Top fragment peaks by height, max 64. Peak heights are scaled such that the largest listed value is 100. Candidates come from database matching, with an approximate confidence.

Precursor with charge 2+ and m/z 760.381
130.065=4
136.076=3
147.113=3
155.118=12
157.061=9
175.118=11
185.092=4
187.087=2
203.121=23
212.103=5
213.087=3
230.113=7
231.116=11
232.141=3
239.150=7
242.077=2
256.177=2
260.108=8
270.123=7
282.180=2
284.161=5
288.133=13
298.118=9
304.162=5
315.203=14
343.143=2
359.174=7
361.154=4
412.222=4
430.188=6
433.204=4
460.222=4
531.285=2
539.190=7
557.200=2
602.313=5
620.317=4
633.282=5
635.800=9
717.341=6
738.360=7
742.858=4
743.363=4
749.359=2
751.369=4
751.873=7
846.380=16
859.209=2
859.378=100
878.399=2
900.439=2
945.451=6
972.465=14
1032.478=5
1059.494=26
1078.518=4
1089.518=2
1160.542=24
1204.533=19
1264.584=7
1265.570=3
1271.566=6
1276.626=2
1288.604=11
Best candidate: VRGETVEEMAAATR (90%)
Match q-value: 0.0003 | Observed mass: 1518.747 Da | Order not fixed by the main ion series: V1-R2, G3-E4, T5-V6, M9-T13
What each peak is: y1 175.118, y6 620.317, y7 749.359, y8 878.399, y10 1078.518, y12 1264.584, b2 256.177, b8 900.439, b2-NH3 239.150, parent-H2O²⁺ 751.369
Apparently also in the isolation window: VMQTSLPEAEEER, 2+, precursor 759.86. Ions: b2 231.116, y2 304.162, b3 359.174, y3 433.204, b4 460.222, y5 633.282, y7 859.378, y8 972.465, y9 1059.494, y10 1160.542, y11 1288.604

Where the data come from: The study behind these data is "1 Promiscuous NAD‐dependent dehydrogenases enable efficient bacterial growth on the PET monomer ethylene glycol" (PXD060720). The sample analysed here came from Paracoccus denitrificans SD1. The proteins had been digested by trypsin. Run on Orbitrap Exploris 480, fragmented with HCD.